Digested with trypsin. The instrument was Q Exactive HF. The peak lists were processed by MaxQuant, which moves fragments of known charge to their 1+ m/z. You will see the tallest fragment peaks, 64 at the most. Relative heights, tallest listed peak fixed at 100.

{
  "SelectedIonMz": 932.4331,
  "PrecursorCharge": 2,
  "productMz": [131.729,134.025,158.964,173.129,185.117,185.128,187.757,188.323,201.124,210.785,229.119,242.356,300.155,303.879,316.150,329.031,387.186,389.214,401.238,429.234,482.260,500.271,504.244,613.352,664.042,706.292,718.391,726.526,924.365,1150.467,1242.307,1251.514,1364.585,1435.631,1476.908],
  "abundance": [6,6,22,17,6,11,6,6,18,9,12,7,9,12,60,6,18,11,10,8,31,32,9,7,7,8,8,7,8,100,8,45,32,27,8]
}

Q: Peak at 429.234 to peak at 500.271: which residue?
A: The distance between the peaks is 71.037, which fits the residue mass of alanine (A), 71.037.

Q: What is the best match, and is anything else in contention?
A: SLDIAITPEW[Dioxidation]SDDGNAK
Probability correct: 90%

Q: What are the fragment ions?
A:
389.214,y4
504.244,y5
706.292,y7
924.365,y8
1150.467,y10
1251.514,y11
1364.585,y12
1435.631,y13
201.124,b2
316.150,b3
429.234,b4
500.271,b5
613.352,b6
482.260,b5-H2O
173.129,a2
401.238,a4
185.128,internal IA
229.119,internal LD
300.155,internal DIA

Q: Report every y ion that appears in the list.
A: y4, y5, y7, y8, y10, y11, y12 and y13.

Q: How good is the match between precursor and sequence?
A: The theoretical m/z is 932.4340, which gives an error of -0.9 ppm.

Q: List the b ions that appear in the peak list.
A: b2, b3, b4, b5 and b6.